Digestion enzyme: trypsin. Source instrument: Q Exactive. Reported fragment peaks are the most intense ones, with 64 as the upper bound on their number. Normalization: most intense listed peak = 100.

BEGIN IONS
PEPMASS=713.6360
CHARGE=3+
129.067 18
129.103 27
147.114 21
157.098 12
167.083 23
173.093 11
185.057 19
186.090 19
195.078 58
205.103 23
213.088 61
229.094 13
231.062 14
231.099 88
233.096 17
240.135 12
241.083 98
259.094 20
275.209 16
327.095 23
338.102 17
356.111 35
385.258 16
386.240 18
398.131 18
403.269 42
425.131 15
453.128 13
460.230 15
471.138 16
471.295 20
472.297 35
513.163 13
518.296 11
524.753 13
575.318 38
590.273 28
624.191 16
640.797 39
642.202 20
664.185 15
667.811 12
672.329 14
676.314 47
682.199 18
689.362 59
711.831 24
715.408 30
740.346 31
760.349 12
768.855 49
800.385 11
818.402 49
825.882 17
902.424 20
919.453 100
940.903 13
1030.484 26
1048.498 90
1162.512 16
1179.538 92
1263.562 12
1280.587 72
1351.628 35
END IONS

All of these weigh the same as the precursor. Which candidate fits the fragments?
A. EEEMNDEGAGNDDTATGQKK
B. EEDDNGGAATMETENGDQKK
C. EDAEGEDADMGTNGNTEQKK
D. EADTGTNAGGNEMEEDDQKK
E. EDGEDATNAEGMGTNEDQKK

B; EEDDNGGAATMETENGDQKK. How many b and y ions does each candidate match? 5 for A, 23 for B, 3 for C, 4 for D and 6 for E.

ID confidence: secure
Peak annotations: y1 = 147.114 | y2 = 275.209 | y3 = 403.269 | y4 = 518.296 | y5 = 575.318 | y6 = 689.362 | y7 = 818.402 | y8 = 919.453 | y8++ = 460.230 | y9 = 1048.498 | y9++ = 524.753 | y10 = 1179.538 | y10++ = 590.273 | y11 = 1280.587 | y11++ = 640.797 | y12 = 1351.628 | y12++ = 676.314 | y13++ = 711.831 | y14++ = 740.346 | y15++ = 768.855 | y16++ = 825.882 | y18++ = 940.903 | b2 = 259.094 | y1-H2O = 129.103 | y3-H2O = 385.258 | y3-NH3 = 386.240 | y6-NH3 = 672.329 | y8-NH3 = 902.424 | y9-H2O = 1030.484 | y10-NH3 = 1162.512 | y11-NH3 = 1263.562 | y15-NH3++ = 760.349 | b2-H2O = 241.083 | b3-H2O = 356.111 | b4-H2O = 471.138 | b6-H2O = 642.202 | a2 = 231.099 | internal GA = 129.067 | internal AT = 173.093 | internal GGA = 186.090 | internal TM-CO = 205.103 | internal NGG = 229.094 | internal DD = 231.062 | internal TM = 233.096